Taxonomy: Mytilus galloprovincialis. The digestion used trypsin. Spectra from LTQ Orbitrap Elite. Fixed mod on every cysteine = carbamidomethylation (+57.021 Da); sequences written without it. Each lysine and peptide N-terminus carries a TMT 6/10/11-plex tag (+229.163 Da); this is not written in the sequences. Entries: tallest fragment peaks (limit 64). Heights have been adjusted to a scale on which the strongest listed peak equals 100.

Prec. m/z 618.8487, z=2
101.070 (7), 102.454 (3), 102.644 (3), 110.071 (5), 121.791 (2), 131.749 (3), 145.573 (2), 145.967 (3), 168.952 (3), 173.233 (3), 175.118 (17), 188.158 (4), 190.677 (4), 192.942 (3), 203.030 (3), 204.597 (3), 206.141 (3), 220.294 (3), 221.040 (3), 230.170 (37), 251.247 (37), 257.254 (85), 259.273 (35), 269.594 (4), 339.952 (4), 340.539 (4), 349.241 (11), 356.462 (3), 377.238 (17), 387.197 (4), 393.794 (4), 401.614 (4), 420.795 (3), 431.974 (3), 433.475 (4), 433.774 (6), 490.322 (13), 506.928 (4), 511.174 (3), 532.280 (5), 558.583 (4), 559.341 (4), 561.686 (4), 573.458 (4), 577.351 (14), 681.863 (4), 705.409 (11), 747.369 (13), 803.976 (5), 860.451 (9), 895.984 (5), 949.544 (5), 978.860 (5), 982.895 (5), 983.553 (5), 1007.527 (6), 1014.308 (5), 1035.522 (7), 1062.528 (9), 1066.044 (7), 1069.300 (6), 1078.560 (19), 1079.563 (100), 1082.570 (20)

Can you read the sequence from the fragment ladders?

For the precursor at m/z 618.8487 in charge state 2+, the neutral mass is 1235.683 Da.

y ladder, starting at 19.018 for water plus a proton, read from the C-terminus:
y1 175.118: +156.100 = R
y ion 532.280: +357.162 = residues left unassigned
y ion 747.369: +215.089 = a mass that would fit N + T, or Q + S
y ion 860.451: +113.082 = L/I
Going from the last y ion to the whole peptide (MH+): 376.24 = F with the terminal +229.16

From the N-terminus, the b series, with one proton (1.007) as its origin:
b1 377.238: +376.231 = F with the terminal +229.16
b2 490.322: +113.084 = L/I
b3 577.351: +87.029 = S
b4 705.409: +128.058 = Q

So far the sequence reads FLSQ[357.162]R, with masses in place of the unread parts. Any L could be I.

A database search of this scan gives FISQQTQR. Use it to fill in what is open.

QTQ weighs 357.165, for the gap of 357.162.
Calculated mass 1235.683 Da; observed 1235.683 Da.

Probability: 95%
Explained peaks:
Imm-Q 101.070
y_1+ 175.118
cleaved tag 230.170
a_1+ 349.241
b_1+ 377.238
y_3-NH3+ 387.197
b_2+ 490.322
y_4+ 532.280
b_3-H2O+ 559.341
b_3+ 577.351
b_4+ 705.409
y_6+ 747.369
y_7+ 860.451